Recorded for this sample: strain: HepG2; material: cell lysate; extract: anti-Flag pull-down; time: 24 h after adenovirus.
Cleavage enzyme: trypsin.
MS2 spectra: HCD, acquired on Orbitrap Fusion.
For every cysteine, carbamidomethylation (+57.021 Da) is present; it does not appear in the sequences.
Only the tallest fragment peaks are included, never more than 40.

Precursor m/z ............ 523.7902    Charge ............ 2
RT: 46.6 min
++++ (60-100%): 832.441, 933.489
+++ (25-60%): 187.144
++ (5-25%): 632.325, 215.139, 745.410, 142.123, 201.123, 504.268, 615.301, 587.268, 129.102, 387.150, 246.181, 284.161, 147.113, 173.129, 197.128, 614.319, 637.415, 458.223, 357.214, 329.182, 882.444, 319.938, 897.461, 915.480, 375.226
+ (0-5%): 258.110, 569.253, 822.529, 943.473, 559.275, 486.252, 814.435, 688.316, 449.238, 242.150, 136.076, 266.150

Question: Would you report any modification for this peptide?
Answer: The answer is no.

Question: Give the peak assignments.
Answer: y1 +K (147.113), y2 +V (246.181), y3 +E (375.226), y4 +E (504.268), y5 +Q (632.325), y6 +L (745.410), y7 +S (832.441), y8 +T (933.489), b2 +IT (215.139), y1-H2O (129.102), y3-H2O (357.214), y4-H2O (486.252), y5-H2O (614.319), y5-NH3 (615.301), y7-H2O (814.435), y8-H2O (915.480), b2-H2O (197.128), b3-H2O (284.161), a2 (187.144), SL-CO internal (173.129), SL internal (201.123), LQ internal (242.150), QE internal (258.110), SLQ internal (329.182), QEE internal (387.150), SLQE internal (458.223)

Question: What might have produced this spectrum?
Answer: ITSLQEEVK (confidence 99%)

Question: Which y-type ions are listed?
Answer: y1, y2, y3, y4, y5, y6, y7 and y8.

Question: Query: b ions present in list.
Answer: b2.

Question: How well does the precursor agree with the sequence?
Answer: theoretical_mz=523.7900; error=+0.3 ppm.